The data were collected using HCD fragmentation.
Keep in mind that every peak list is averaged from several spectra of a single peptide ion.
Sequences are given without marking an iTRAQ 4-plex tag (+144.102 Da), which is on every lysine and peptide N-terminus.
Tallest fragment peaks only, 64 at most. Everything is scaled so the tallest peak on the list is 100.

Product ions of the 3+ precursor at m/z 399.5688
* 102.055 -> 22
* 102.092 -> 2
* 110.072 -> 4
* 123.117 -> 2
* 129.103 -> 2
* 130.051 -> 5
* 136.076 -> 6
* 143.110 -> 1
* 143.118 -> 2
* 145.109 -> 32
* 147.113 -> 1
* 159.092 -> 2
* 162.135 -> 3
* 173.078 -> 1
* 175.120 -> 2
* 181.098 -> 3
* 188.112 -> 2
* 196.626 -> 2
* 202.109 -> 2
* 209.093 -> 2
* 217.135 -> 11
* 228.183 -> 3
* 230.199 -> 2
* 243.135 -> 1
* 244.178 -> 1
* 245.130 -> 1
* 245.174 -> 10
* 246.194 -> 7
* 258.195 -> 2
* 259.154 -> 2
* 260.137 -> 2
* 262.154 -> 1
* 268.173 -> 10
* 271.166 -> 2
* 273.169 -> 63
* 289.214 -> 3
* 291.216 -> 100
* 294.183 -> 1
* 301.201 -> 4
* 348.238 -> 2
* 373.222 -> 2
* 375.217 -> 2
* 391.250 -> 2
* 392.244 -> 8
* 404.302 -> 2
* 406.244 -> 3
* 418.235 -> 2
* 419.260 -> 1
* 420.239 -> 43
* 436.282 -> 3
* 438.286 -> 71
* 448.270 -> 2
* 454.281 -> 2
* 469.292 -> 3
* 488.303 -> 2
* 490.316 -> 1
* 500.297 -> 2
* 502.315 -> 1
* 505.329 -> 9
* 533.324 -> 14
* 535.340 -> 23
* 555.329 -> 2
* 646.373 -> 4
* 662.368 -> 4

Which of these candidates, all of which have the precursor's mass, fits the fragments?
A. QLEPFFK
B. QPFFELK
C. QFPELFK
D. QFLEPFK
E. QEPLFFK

Selected: D, QFLEPFK.

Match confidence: near certain
Ion assignments:
102.06 E immonium
145.11 whole tag
217.14 int PF-CO
243.14 int LE
245.13 int PF
245.17 a1
268.17 y3++
273.17 b1
291.22 y1
392.24 a2
420.24 b2
438.29 y2
505.33 a3
533.32 b3
535.34 y3
646.37 y4-H2O
662.37 b4